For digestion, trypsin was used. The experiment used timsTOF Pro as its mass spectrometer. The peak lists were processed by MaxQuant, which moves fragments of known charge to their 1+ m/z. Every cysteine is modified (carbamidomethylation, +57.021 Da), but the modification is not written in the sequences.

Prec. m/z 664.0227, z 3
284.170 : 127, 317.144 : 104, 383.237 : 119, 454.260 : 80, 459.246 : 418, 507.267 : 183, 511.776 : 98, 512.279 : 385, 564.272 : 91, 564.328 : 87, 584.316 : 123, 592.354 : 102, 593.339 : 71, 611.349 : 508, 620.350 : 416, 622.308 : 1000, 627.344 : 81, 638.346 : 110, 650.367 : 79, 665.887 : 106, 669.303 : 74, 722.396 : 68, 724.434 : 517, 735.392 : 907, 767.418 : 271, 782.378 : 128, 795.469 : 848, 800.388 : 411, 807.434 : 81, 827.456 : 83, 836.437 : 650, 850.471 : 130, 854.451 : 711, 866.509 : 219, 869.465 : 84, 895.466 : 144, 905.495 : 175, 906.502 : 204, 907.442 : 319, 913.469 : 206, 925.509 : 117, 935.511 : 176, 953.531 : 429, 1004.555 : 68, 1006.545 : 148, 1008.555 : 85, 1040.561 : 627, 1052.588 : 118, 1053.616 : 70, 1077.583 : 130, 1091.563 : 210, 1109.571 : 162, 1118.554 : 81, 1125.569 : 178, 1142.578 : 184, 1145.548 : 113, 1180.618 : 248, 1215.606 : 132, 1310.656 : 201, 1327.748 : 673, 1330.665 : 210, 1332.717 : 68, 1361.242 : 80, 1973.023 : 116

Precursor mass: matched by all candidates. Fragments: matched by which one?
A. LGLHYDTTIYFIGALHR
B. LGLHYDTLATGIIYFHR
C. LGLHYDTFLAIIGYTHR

Option B. The matched b and y ions number 2 for A, 10 for B and 2 for C.

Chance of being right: 0.99
Peak annotations: {"y3": 459.246, "b5": 584.316, "y4": 622.308, "y5": 735.392, "b7-H2O": 782.378, "b7": 800.388, "b8-H2O": 895.466, "y7": 905.495, "b8": 913.469, "y8": 1006.545, "y9": 1077.583, "b11": 1142.578}